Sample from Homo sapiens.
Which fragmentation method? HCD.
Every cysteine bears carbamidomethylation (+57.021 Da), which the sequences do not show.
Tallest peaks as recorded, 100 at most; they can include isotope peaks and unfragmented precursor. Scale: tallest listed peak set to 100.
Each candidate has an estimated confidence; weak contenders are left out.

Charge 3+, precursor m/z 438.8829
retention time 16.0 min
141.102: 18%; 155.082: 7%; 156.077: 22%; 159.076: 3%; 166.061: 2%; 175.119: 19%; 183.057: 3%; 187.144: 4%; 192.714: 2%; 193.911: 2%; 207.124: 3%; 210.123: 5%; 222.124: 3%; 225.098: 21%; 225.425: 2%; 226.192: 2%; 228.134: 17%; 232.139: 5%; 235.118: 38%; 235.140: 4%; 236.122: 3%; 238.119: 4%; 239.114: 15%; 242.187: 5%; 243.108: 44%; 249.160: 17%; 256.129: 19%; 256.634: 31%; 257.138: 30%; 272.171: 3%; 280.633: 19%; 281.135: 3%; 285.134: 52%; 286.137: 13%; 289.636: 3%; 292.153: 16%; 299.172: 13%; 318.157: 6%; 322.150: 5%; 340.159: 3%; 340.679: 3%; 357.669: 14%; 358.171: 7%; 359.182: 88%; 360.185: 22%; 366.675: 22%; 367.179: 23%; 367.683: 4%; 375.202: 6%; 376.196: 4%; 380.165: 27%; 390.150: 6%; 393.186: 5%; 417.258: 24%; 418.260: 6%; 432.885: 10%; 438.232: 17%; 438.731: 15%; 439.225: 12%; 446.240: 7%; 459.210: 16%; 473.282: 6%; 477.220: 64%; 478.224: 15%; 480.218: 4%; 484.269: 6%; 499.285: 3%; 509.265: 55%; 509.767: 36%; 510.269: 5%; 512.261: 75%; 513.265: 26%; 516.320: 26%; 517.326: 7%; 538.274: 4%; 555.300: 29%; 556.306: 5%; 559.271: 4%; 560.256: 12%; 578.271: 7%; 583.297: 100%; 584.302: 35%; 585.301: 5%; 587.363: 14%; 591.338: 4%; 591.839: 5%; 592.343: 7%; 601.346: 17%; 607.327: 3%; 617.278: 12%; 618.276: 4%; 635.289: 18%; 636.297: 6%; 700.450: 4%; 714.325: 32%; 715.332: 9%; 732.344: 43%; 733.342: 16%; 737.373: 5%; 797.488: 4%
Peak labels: 156.077 is y1 +H, 243.108 is y2 +S, 380.165 is y3 +H, 477.220 is y4 +P, 239.114 is y4 2+, 578.271 is y5 +T, 289.636 is y5 2+, 635.289 is y6 +G, 732.344 is y7 +P, 366.675 is y7 2+, 512.261 is b4, 256.634 is b4 2+, 583.297 is b5 +A, 292.153 is b5 2+, 340.679 is b6 2+ +P, 737.373 is b7 +G, 225.098 is y2-H2O, 459.210 is y4-H2O, 560.256 is y5-H2O, 280.633 is y5-H2O 2+, 617.278 is y6-H2O, 714.325 is y7-H2O, 357.669 is y7-H2O 2+, 393.186 is y8-H2O 2+, 484.269 is a4, 555.300 is a5, 155.082 is internal PG, 159.076 is internal GT, 207.124 is internal PH-CO, 235.118 is internal PH, 238.119 is internal PGT-H2O, 256.129 is internal PGT, 322.150 is internal PHS, 236.122 is internal PH 13C, 281.135 is y5-H2O 2+ 13C, 358.171 is y7-H2O 2+ 13C, 478.224 is y4 13C, 513.265 is b4 13C, 556.306 is a5 13C, 584.302 is b5 13C, 585.301 is b5 13C2, 618.276 is y6-H2O 13C, 636.297 is y6 13C, 715.332 is y7-H2O 13C, 733.342 is y7 13C
Top candidate: [Acetyl]-HFGKAPGTPHSH
Reliability: 0.98
Elemental formula: C59H83N19O16
Matched intensity: 56%
Cleavages seen: 8 of 11
From protein: Large ribosomal subunit protein eL18 (RPL18, Q07020)
Protein's organism: Homo sapiens
Precursor neutral mass: 1313.627 Da
Residues whose order the peaks leave open: H1-K4